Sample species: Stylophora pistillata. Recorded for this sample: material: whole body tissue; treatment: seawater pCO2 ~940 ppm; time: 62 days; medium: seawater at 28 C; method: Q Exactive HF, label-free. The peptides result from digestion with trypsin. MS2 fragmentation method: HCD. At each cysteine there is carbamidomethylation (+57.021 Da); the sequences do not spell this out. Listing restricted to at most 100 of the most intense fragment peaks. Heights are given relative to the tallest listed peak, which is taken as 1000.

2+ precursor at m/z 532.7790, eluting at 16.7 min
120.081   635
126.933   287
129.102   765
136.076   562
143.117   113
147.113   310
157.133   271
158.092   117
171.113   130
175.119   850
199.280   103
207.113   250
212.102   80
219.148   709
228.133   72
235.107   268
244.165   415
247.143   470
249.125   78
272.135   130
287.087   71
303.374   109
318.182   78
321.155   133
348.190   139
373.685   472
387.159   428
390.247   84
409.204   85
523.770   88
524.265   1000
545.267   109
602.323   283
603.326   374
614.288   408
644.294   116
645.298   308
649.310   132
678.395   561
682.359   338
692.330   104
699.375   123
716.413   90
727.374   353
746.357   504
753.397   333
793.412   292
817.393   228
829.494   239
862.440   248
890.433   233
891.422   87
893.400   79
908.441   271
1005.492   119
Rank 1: RDDINYLR
Probability correct: 0.95
PTMs: none
Intensity explained: 35%
Protein: phosphoglycerate mutase (2,3-diphosphoglycerate-independent) (gpmI, A0A2B4R7H9)
Residues: 569-576
Taxon: Stylophora pistillata
Observed mass: 1063.543 Da
Order not shown by the fragments: I4-N5, Y6-L7
Labelled peaks: 175.119 (y1) | 678.395 (y5) | 793.412 (y6) | 908.441 (y7) | 272.135 (b2) | 387.159 (b3) | 614.288 (b5) | 890.433 (b7) | 158.092 (y1-NH3) | 891.422 (y7-NH3) | 862.440 (a7) | 523.770 (precursor-H2O++) | 524.265 (precursor-NH3++) | 136.076 (imm(Y))